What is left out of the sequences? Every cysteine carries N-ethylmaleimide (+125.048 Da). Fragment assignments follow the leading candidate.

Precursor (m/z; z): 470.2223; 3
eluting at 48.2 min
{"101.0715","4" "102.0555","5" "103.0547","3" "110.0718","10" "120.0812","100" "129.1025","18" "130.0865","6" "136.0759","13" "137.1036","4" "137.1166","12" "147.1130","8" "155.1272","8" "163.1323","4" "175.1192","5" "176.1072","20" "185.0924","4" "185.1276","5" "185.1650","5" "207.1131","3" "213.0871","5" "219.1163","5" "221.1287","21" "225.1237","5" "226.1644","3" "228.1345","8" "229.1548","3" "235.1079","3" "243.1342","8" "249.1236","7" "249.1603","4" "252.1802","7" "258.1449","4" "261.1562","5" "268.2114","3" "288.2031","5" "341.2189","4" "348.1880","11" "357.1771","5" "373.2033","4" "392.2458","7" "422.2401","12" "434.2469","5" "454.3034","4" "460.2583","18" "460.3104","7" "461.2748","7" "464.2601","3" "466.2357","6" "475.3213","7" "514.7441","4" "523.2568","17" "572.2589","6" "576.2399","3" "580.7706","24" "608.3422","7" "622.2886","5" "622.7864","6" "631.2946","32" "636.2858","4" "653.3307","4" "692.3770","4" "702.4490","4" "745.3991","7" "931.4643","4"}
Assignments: [(120.0812, "imm F"), (631.2946, "y12^2+"), (580.7706, "y11^2+"), (221.1287, "a2"), (129.1025, "y1-18"), (523.2568, "y10^2+"), (348.1880, "y4"), (110.0718, "imm H"), (147.1130, "y1"), (249.1236, "b2"), (745.3991, "y7"), (608.3422, "y6"), (461.2748, "y5"), (572.2589, "y11-17^2+"), (130.0865, "y1-17"), (466.2357, "y9^2+"), (622.7864, "y12-17^2+"), (261.1562, "y3"), (622.2886, "y12-18^2+"), (102.0555, "imm E"), (373.2033, "y7^2+"), (258.1449, "int(ISG)"), (514.7441, "y10-17^2+"), (931.4643, "y9")]
Top candidate: FTDNGEHFISGGK [99%]
PTMs: none | Calculated monoisotopic mass: 1407.6419 Da | Precursor mass error: +2.3 ppm | Matched intensity: 57% | Backbone bonds with an ion: 10 of 12 | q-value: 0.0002 | Measured neutral mass: 1407.645 Da

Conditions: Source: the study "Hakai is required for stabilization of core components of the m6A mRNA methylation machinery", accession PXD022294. Sampled organism(s): Drosophila melanogaster. Proteolytic enzyme: trypsin. Recorded with HCD fragmentation (instrument: Q Exactive Plus).